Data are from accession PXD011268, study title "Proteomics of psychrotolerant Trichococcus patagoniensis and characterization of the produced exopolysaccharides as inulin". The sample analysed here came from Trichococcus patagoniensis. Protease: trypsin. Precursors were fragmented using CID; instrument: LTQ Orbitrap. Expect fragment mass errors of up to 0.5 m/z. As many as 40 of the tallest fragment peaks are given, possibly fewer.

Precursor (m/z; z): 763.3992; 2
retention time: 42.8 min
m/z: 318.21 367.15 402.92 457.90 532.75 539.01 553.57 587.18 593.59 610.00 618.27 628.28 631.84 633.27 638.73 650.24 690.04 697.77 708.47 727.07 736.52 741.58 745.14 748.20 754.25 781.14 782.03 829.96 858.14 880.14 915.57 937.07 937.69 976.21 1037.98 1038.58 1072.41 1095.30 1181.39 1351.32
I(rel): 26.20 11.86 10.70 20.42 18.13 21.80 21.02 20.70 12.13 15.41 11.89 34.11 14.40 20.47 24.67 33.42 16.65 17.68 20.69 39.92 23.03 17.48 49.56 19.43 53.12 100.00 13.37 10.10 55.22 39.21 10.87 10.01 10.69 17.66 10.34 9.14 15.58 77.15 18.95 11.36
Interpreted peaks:
- b3, 318.21
- b7-H2O, 628.28
- y6, 650.24
- y14-H2O++, 697.77
- b8-H2O, 727.07
- b8, 745.14
- prec-H2O++, 754.25
- y7, 781.14
- y7 isotope, 782.03
- b9-H2O, 858.14
- y8, 880.14
- y9, 937.07
- y11, 1095.30
- b14, 1351.32
Possible peptides:
* IGFIGTGVMGSSMIR: high
Precursor error: +3.0 ppm
Bond coverage: 7 of 14
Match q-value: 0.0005
Species: Trichococcus patagoniensis